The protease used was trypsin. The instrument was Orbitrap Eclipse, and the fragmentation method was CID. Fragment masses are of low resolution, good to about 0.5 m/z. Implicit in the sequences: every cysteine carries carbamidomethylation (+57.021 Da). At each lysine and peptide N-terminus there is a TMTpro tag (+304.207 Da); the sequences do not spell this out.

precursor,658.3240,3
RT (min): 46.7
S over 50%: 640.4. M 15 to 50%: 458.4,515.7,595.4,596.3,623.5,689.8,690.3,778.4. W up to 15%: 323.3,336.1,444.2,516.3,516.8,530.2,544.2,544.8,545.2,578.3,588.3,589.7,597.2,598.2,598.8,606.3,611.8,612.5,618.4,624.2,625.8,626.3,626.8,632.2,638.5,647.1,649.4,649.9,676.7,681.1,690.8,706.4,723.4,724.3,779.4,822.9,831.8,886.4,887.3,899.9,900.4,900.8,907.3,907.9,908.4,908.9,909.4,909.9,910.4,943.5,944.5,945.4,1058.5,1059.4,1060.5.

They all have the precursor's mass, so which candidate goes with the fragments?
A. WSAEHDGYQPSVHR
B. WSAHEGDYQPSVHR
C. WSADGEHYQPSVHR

The peptide is WSAEHDGYQPSVHR (A). Ion types: b and y; matched: 17 for A, 13 for B and 10 for C.

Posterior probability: 0.99
Interpreted peaks: 595.4 [y5], 723.4 [y6], 886.4 [y7], 943.5 [y8], 1058.5 [y9], 649.4 [b3], 778.4 [b4], 458.4 [b5(2+)], 515.7 [b6(2+)], 544.8 [b7(2+)], 625.8 [b8(2+)], 690.3 [b9(2+)], 899.9 [b13(2+)], 706.4 [y6-NH3], 779.4 [b4 13C], 1059.4 [y9 13C]